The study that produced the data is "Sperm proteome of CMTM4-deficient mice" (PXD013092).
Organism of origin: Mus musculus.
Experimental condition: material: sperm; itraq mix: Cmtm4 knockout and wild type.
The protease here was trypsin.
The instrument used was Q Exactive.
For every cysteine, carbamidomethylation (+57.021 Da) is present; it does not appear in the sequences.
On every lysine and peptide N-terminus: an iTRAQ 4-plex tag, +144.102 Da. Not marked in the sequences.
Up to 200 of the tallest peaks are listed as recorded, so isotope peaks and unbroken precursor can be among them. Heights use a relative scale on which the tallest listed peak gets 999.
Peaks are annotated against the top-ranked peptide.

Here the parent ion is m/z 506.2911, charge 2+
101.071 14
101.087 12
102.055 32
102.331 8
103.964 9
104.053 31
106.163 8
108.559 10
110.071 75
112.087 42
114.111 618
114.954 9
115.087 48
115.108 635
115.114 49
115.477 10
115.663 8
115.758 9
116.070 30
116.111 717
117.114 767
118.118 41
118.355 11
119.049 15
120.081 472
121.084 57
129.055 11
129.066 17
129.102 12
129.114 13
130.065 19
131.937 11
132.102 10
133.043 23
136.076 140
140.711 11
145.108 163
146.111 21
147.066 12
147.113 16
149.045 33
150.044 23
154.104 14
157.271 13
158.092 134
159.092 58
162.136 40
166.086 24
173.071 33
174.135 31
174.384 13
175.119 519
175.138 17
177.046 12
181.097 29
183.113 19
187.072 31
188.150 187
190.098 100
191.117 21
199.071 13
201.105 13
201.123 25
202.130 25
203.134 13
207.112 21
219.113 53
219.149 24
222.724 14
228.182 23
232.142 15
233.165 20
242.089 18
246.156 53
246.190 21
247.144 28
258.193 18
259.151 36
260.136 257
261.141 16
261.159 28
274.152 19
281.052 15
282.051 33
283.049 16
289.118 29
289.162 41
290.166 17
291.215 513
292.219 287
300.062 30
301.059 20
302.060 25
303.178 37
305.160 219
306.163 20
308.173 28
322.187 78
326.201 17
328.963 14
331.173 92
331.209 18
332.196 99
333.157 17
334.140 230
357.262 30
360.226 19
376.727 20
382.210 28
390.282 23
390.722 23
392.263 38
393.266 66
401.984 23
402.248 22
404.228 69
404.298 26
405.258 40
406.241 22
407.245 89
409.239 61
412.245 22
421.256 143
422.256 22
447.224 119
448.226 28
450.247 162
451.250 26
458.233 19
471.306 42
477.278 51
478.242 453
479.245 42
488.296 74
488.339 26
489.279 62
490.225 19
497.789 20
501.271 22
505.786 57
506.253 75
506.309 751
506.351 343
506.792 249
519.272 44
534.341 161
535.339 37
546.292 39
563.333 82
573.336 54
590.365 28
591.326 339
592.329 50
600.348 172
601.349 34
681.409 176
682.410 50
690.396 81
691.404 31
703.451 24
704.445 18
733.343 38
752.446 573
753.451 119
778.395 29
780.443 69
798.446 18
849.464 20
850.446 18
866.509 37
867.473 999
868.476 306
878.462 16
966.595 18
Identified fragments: 175.119 y1 +R | 322.187 y2 +F | 421.256 y3 +V | 534.341 y4 +L | 681.409 y5 +F | 752.446 y6 +A | 376.727 y6 2+ | 260.136 b1 +D | 331.173 b2 +A | 478.242 b3 +F | 591.326 b4 +L | 690.396 b5 +V | 158.092 y1-NH3 | 305.160 y2-NH3 | 404.228 y3-NH3 | 232.142 a1 | 303.178 a2 | 450.247 a3 | 563.333 a4 | 191.117 internal-AF-CO | 219.113 internal-AF | 219.149 internal-VF-CO | 233.165 internal-FL-CO | 247.144 internal-VF | 261.159 internal-FL | 332.196 internal-AFL | 360.226 internal-FLV | 112.087 imm R-NH3 | 120.081 imm F | 129.114 imm R | 145.108 whole tag | 114.111 reporter ion | 115.108 reporter ion | 115.114 reporter ion | 116.111 reporter ion | 117.114 reporter ion | 118.118 reporter ion isotope | 121.084 imm F isotope | 146.111 whole tag isotope | 261.141 b1 isotope | 306.163 y2-NH3 isotope | 422.256 y3 isotope | 451.250 a3 isotope | 479.245 b3 isotope | 592.329 b4 isotope | 682.410 y5 isotope | 691.404 b5 isotope | 753.451 y6 isotope
Proposed peptide: DAFLVFR (high, 99%)
Formula: C46[13C]3H74N11[15N]O11
Theoretical neutral mass: 1010.5671 Da
Precursor error: +0.5 ppm
Intensity explained: 51%
Observed mass: 1010.568 Da